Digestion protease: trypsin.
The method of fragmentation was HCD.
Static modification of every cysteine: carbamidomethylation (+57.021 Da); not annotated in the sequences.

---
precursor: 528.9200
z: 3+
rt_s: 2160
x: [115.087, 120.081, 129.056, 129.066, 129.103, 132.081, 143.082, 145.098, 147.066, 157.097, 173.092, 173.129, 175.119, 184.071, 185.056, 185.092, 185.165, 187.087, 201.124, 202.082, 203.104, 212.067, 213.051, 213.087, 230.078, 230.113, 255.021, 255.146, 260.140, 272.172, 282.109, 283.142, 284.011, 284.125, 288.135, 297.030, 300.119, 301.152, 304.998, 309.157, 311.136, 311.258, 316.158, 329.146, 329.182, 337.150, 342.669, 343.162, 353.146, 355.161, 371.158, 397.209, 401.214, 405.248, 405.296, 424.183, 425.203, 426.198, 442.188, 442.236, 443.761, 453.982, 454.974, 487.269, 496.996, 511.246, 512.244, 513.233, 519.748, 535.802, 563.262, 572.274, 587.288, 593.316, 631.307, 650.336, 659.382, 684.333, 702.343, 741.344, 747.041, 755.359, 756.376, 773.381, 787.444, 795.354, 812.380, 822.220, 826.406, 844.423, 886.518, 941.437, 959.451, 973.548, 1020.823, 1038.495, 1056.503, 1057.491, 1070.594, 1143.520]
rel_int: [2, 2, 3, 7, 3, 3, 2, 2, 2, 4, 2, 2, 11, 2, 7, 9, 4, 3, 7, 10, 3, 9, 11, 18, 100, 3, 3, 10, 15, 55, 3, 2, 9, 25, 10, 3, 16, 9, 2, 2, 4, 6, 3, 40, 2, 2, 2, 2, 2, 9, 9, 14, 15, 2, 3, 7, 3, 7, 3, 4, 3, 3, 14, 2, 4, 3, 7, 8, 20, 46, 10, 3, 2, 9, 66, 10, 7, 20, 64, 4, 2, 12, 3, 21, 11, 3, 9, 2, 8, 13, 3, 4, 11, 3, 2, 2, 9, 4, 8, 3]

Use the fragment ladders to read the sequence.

The 3+ precursor at m/z 528.9200 corresponds to a neutral mass of 1583.738 Da.

Series: y; read from: C-terminus; start: water plus a proton (19.018):
y1 175.119: +156.101 = R
y2 272.172: +97.053 = P
y3 401.214: +129.042 = E
y5 631.307: +230.093 = perhaps E + T, or M + V (order unknown)
y6 702.343: +71.036 = A
y7 773.381: +71.038 = A
y8 844.423: +71.042 = A
y9 959.451: +115.028 = D
y10 1056.503: +97.052 = P
y11 1143.520: +87.017 = S
Step from the last y ion to MH+: 441.23 = a gap of unknown composition

b ions, from the N-terminus, starting at a proton (1.007):
b2 230.078: +229.071 = perhaps D + N (order unknown)
b3 329.146: +99.068 = V
b4 442.236: +113.090 = L/I
b? 741.344: +299.108 = a gap of unknown composition
b? 812.380: +71.036 = A

So far the sequence reads {229.071}VLSPDAAA{230.093}EPR, with masses in place of the unread parts. Leu and Ile weigh the same, so both are written L.

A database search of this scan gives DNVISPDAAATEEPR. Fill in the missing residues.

DN accounts for the 229.071 gap (calc. 229.070).
TE accounts for the 230.093 gap (calc. 230.090).
The peptide's calculated mass is 1583.743 Da.

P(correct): 0.99
Assignments: b2 (230.08), y5 (631.31), y6 (702.34), y2 (272.17), b3 (329.15), internal PDA (284.13), y7 (773.38), y6-H2O (684.33), y10-H2O++ (519.75), internal PD (213.09), internal SPD (300.12), y3 (401.21), y8 (844.42), b2-NH3 (213.05), y9 (959.45), y1 (175.12), y2-NH3 (255.15), y11-H2O++ (563.26), a2 (202.08), internal SPDA (371.16), b2-H2O (212.07), b8 (812.38), internal SP (185.09), internal PDAA (355.16), a3 (301.15), y10 (1056.50), y4-NH3 (513.23), y8-H2O (826.41), internal IS (201.12), internal PDAAA (426.20), y4-H2O (512.24), y9-H2O (941.44), b4 (442.24), b7 (741.34), internal SP-CO (157.10), b3-H2O (311.14), b5-H2O (511.25), b4-NH3 (425.20), y5++ (316.16), b8-NH3 (795.35), internal SPD-H2O (282.11), y11++ (572.27), y11 (1143.52), internal AT-CO (145.10), y10-H2O (1038.50), y6-NH3++ (343.16), internal IS-CO (173.13), internal AT (173.09), internal AA (143.08), y6-H2O++ (342.67), internal AA-CO (115.09)